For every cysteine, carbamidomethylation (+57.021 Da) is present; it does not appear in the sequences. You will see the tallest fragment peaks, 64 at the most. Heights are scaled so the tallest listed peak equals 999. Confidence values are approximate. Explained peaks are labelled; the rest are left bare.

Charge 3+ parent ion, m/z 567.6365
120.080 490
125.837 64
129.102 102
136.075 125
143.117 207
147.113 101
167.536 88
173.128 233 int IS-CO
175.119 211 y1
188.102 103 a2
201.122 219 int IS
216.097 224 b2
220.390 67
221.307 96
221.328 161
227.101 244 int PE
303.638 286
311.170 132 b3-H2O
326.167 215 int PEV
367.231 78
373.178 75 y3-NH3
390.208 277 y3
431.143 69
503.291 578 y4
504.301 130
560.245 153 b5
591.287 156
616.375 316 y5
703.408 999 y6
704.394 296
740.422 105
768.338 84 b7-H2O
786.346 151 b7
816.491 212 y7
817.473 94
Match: NTLCAPEVISLINTR, probability 0.99
Chemical formula: C72H125N21O24S; Calculated mass: 1699.8927 Da; Precursor error: -3.0 ppm; From protein: FAS-associated factor 2 (FAF2, Q96CS3); Residues: 191-205; Species: Homo sapiens; Neutral mass: 1699.888 Da; Residues the ladder does not order: N1-T2, L3-A5, P6-E7, N13-T14

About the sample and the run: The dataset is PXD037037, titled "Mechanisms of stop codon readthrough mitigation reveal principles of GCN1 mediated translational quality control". Species in the dataset: Caenorhabditis elegans and Homo sapiens. The enzyme used for digestion was trypsin. Tandem mass spectra were obtained on Q Exactive HF by means of HCD fragmentation.